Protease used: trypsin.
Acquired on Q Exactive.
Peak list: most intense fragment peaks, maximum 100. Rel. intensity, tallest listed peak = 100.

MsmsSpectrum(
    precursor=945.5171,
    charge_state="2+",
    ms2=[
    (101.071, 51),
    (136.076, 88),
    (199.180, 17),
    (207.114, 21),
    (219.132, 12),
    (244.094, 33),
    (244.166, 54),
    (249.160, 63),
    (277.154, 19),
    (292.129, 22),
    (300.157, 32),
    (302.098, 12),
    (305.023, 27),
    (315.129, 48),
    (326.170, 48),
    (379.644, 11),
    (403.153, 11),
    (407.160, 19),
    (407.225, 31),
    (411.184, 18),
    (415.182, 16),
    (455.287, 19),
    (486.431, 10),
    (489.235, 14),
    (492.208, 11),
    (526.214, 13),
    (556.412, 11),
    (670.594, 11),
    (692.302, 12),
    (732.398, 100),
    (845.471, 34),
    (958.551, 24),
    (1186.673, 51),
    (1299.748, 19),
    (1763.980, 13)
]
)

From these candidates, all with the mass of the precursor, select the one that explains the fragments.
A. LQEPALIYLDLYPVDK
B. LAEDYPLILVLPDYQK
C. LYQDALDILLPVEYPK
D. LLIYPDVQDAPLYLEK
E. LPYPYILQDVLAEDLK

C
Looking at matched b and y ions, we get 0 for A, 0 for B, 8 for C, 0 for D and 0 for E.

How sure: 0.99
Identified fragments: {"101.071": "immonium Q", "136.076": "immonium Y", "244.094": "QD internal", "244.166": "y2", "249.160": "a2", "277.154": "b2", "292.129": "YQ internal", "315.129": "QDA internal", "326.170": "PVE internal", "407.225": "y3", "415.182": "DALD internal", "455.287": "LDIL internal", "489.235": "PVEY internal", "732.398": "y6", "845.471": "y7", "958.551": "y8", "1186.673": "y10", "1299.748": "y11"}